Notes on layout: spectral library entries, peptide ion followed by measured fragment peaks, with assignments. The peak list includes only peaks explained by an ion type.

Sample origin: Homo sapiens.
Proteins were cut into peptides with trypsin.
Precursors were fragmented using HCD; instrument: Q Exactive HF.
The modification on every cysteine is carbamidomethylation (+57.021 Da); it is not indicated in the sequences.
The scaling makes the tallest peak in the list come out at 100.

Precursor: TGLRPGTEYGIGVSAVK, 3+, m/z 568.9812
129.102 6.8 "y1-H2O"
136.076 58.3 "immonium Y"
147.113 9.2 "y1"
159.076 7.4 "b2"
246.180 6.6 "y2"
315.166 8.7 "GVSA internal"
397.711 6.7 "b8-H2O²⁺"
404.250 17.4 "y4"
406.716 12.5 "b8²⁺"
428.261 12.0 "b4"
488.252 6.5 "b9²⁺"
503.319 8.4 "y5"
516.760 15.1 "b10²⁺"
560.340 100.0 "y6"
665.372 8.0 "b7-H2O"
673.423 18.7 "y7"
683.382 13.1 "b7"
730.444 59.5 "y8"
773.932 8.3 "y15²⁺"
784.430 11.1 "a8"
802.443 13.3 "y16²⁺"
812.424 74.5 "b8"
975.487 8.9 "b9"
1032.510 54.8 "b10"
Assignment confidence: near certain